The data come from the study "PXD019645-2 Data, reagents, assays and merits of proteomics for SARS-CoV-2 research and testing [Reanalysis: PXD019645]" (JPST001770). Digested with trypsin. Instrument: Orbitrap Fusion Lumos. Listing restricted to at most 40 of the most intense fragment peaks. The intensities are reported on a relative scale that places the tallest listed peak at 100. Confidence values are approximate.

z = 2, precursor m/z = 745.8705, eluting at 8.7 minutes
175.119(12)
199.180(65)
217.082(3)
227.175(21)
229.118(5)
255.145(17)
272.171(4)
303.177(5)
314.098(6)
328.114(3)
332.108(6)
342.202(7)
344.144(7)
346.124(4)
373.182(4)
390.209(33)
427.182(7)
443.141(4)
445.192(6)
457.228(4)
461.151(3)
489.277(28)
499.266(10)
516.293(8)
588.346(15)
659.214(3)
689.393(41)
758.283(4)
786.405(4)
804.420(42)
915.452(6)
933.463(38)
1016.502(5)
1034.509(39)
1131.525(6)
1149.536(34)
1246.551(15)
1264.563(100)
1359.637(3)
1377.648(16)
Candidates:
1) ILDDTEDTVVSQR	99%
Modifications: none
Chemical formula: C61H103N17O26
Precursor error: +0.3 ppm
Share of listed intensity explained: 91%
Neutral mass: 1489.726 Da
Peak labels: 1264.563: y11; 199.180: a2; 804.420: y7; 689.393: y6; 1034.509: y9; 933.463: y8; 1149.536: y10; 390.209: y3; 489.277: y4; 227.175: b2; 1377.648: y12; 588.346: y5; 1246.551: y11-H2O; 175.119: y1; 342.202: b3; 344.144: internal LDD; 332.108: internal DDT; 1131.525: y10-H2O; 915.452: y8-H2O; 314.098: internal DDT-H2O; 445.192: internal LDDT; 303.177: y2; 1016.502: y9-H2O; 229.118: internal LD; 373.182: y3-NH3; 346.124: internal DTE; 786.405: y7-H2O; 457.228: b4; 328.114: internal DTE-H2O; 217.082: internal DT; 1359.637: y12-H2O; 461.151: internal DDTE